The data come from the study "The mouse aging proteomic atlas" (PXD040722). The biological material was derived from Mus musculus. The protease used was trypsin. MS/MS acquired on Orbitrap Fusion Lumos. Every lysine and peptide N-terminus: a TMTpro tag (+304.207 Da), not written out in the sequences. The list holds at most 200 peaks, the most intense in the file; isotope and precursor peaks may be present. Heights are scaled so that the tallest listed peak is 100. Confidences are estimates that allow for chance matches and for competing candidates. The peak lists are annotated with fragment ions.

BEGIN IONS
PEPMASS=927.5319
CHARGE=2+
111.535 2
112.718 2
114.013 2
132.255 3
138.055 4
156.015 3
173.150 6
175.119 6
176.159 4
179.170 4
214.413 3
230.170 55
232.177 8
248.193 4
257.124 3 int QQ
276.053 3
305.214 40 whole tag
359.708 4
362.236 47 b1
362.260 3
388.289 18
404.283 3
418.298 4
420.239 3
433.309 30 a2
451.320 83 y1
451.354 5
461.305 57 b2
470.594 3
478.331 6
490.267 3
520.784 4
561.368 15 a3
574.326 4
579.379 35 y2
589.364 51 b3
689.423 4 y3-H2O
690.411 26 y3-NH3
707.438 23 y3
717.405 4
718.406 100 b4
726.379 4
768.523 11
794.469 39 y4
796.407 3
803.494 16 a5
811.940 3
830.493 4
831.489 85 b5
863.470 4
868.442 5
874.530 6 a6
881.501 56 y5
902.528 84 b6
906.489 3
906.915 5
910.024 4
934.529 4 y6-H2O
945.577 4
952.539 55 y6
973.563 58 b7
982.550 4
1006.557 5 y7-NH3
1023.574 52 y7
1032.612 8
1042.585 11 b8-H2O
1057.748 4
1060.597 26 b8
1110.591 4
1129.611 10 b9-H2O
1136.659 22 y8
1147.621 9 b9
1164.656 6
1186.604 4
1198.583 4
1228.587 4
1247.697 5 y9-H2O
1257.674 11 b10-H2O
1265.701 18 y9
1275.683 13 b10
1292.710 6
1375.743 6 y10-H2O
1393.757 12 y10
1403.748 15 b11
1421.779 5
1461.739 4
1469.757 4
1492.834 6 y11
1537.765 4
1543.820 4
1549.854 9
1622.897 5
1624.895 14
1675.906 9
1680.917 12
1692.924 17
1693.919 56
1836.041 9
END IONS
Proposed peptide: GVQELAASSQQK, 99%
Chemical formula: C67[13C]14H138N18[15N]4O26; Monoisotopic mass: 1853.0504 Da; Precursor mass error: -0.6 ppm; Intensity explained: 73%; Bonds covered: 11 of 11; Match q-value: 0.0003; Organism: Mus musculus; Order not shown by the fragments: none